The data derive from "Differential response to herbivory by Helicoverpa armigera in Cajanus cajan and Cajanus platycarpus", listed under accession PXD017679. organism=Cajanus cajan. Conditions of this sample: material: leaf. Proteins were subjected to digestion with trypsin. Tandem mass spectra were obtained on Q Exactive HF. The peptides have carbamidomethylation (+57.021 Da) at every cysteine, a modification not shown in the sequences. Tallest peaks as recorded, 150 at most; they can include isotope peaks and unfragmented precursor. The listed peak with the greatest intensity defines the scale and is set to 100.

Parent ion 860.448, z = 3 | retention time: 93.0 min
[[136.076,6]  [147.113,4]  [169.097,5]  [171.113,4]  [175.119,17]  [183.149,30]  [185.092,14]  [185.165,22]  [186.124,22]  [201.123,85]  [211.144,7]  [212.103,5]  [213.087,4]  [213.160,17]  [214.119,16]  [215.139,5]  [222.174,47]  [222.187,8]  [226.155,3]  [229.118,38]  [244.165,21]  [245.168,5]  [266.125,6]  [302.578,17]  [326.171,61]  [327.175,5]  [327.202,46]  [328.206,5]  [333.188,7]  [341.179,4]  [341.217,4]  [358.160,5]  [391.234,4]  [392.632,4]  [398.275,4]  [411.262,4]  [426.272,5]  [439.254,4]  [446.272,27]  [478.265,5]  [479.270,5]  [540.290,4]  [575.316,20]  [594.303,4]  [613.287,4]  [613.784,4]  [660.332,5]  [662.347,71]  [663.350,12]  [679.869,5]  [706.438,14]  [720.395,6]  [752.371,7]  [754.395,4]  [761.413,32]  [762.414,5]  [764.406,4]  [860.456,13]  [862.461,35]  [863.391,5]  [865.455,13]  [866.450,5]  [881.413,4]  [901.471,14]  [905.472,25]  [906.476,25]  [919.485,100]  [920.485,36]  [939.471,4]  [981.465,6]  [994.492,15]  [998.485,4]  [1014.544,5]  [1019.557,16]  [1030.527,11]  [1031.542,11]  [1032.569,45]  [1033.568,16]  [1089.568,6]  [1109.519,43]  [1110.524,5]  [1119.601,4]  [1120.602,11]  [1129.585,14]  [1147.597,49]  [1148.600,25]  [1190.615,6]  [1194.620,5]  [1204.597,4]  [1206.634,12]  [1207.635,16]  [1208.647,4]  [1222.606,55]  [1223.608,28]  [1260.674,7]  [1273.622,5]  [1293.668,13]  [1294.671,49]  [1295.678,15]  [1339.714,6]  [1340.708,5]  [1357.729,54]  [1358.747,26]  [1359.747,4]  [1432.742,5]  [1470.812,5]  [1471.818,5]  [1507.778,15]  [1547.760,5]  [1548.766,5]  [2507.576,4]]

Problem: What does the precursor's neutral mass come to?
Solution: The neutral mass is 2578.322 Da, from (m/z − 1.00728) × 3.

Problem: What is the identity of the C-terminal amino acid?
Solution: R, that is, arginine.

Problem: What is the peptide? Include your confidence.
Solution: DLETGSLQHQLPIDIGTVSEISAR
Reliability: confident

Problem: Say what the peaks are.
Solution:
171.11: int(IG)
175.12: y1
183.15: int(LP-CO)
201.12: a2
211.14: int(LP)
229.12: b2
266.13: int(QH)
326.17: int(PID)
327.18: int(PID)+i
333.19: y3
358.16: b3
439.25: int(LPID)
446.27: y4
575.32: y5
660.33: b12^2
662.35: y6
663.35: y6+i
761.41: y7
762.41: y7+i
862.46: y8
901.47: y9-H2O
919.49: y9
920.49: y9+i
981.47: b9
994.49: b19-NH3^2
1032.57: y10
1033.57: y10+i
1109.52: b10
1110.52: b10+i
1129.59: y11-H2O
1147.60: y11
1148.60: y11+i
1204.60: b11-H2O
1222.61: b11
1223.61: b11+i
1260.67: y12
1339.71: y13-H2O
1340.71: y13-H2O+i
1357.73: y13
1432.74: b13
1470.81: y14
1471.82: y14+i
1547.76: b14
1548.77: b14+i
Apparently also in the isolation window: IVNVSSTLGQLESFPK, charge 2, m/z 859.97; its peaks: y1 147.11, b2 213.16, y2 244.17, b3 327.20, y3 391.23, b4 426.27, y4 478.27, y6 720.40, y8 905.47, y10 1119.60, y11 1206.63, y12 1293.67